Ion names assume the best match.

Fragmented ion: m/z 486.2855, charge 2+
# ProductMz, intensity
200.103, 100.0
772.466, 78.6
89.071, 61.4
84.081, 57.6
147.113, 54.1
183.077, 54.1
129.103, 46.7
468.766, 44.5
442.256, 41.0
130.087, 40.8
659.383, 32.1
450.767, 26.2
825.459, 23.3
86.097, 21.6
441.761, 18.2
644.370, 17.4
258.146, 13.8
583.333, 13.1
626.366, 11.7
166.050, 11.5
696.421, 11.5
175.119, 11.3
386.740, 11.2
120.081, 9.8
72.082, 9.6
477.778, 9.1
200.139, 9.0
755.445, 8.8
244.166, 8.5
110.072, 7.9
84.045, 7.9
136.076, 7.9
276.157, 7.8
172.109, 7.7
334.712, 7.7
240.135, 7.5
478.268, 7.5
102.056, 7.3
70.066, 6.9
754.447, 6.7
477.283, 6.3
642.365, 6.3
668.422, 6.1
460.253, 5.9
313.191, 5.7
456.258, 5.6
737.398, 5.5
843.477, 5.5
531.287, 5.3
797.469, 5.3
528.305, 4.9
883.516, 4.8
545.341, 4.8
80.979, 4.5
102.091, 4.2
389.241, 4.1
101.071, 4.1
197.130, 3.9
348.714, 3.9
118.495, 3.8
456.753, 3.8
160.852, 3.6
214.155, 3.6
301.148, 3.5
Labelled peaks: {"y1": 147.11, "y2": 276.16, "y3": 389.24, "y4": 545.34, "y5": 659.38, "y6": 772.47, "y6++": 386.74, "y7++": 450.77, "b2": 200.10, "b3": 313.19, "b5": 583.33, "b6": 696.42, "b6++": 348.71, "b7": 825.46, "y1-H2O": 129.10, "y1-NH3": 130.09, "y2-H2O": 258.15, "y4-NH3": 528.31, "y5-NH3": 642.37, "y6-H2O": 754.45, "y6-NH3": 755.45, "y7-NH3": 883.52, "y7-H2O++": 441.76, "y7-NH3++": 442.26, "b2-NH3": 183.08, "a2": 172.11, "a6": 668.42, "a7": 797.47, "parent-H2O++": 477.28, "parent-NH3++": 477.78, "immonium E-H2O": 84.05, "immonium K-NH3": 84.08, "immonium L/I": 86.10, "immonium Q": 101.07, "immonium E": 102.06}
Call: AQLNRLEK
Match probability: 99%
Next best: nothing close
Elemental formula: C41H74N14O13
Theoretical neutral mass: 970.5560 Da
Cleavages seen: 7 of 7
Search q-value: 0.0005
Neutral mass: 970.556 Da
Residues whose order the peaks leave open: none

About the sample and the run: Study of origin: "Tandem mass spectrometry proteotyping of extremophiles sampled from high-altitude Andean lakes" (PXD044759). Recorded for this sample: organism: unclassified Chromatiaceae bacterium; strain: isolate SS13; material: cells. Protease: trypsin. Source instrument: Q Exactive HF.